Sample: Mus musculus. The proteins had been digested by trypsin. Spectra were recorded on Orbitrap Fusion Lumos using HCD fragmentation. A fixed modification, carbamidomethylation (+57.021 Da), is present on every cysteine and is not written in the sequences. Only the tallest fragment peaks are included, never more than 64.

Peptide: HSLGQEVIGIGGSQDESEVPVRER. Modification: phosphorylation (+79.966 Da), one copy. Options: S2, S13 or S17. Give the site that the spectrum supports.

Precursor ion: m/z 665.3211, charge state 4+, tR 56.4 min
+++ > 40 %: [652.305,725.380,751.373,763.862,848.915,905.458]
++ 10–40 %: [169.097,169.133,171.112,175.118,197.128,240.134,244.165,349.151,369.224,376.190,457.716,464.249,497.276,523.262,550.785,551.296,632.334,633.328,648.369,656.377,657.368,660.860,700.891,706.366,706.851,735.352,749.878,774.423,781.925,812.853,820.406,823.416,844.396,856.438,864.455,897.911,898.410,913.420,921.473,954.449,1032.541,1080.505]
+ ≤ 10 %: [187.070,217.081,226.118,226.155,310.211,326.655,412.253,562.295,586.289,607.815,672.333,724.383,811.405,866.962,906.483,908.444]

The modification resides on S13; written in full, HSLGQEVIGIGGS(ph)QDESEVPVRER. The observation of y9^2 at 550.785 and y11^2 at 672.333 is consistent with S13 and inconsistent with S17. A fit to b6 at 652.305, b7 at 751.373 and b9 at 921.473 is obtained with S13 and not with S2.

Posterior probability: 98%
Peak identities:
mz,ion
169.133,internal-VP-CO
171.112,internal-LG
175.118,y1
197.128,internal-VP
217.081,internal-ES
326.655,b6^2
369.224,y6-H2O^2
376.190,b7^2
523.262,b5
550.785,y9^2
652.305,b6
656.377,y5
672.333,y11^2
706.851,y12-H3PO4^2
735.352,y13-H3PO4^2
751.373,b7
763.862,y14-H3PO4^2
812.853,y14^2
820.406,y15-H3PO4^2
848.915,y16-H3PO4^2
864.455,b8
897.911,y16^2
898.410,y16^2+i
905.458,y17-H3PO4^2
921.473,b9
954.449,y17^2